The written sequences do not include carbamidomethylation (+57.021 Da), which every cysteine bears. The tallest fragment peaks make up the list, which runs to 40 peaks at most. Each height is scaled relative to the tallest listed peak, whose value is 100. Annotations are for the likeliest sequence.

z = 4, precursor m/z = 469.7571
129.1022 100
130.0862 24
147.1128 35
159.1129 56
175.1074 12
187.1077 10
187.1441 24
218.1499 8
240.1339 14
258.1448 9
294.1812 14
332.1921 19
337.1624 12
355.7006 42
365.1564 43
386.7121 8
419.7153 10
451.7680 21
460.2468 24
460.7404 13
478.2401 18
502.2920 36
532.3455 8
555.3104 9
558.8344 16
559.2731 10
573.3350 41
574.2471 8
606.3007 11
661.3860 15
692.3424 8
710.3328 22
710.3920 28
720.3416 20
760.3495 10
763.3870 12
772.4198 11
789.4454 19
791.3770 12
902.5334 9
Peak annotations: 129.1022 -> y1-H2O, 130.0862 -> y1-NH3, 147.1128 -> y1, 159.1129 -> a2, 187.1077 -> b2, 258.1448 -> y2-H2O, 386.7121 -> y6-NH3^2+, 451.7680 -> y7^2+, 502.2920 -> y8^2+, 532.3455 -> y4, 558.8344 -> y9^2+, 559.2731 -> b5, 661.3860 -> y5, 760.3495 -> b7, 772.4198 -> y6-NH3, 789.4454 -> y6, 902.5334 -> y7
Putative peptide: SVKEDSNLTLQEKKEK, 99%
Mods: none
Theoretical neutral mass: 1874.9949 Da
Protein: Ras GTPase-activating-like protein IQGAP1 (IQGAP1, P46940)
Order not shown by the fragments: S1-V2, K3-D5, S6-N7, K13-E15

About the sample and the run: The sample analysed here came from Homo sapiens. Sample details: clinical group: histologically normal; time: adult; material: natural killer cells; extract: basic reversed-phase peptide fractionation; method: basic reversed-phase fractionation, LTQ Orbitrap Elite; fraction: 01. Enzymatic digestion was performed using trypsin. These are HCD spectra.